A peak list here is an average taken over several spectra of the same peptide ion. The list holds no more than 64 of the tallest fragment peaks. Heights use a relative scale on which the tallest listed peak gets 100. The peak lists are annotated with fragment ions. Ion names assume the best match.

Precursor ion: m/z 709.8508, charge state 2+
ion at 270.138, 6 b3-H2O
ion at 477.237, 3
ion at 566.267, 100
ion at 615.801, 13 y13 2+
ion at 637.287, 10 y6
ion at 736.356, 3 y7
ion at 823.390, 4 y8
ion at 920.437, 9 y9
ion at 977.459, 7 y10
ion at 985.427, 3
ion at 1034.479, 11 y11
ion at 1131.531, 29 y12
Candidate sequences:
1. STVPGGPSVAC(cam)STAK	0.98
Modifications: carbamidomethylation on C11
Calculated monoisotopic mass: 1417.6871 Da
Backbone bonds with an ion: 8 of 14
Order not shown by the fragments: S1-T2, A10-K15

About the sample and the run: The sample was obtained from Zea mays. Fragmented using CID.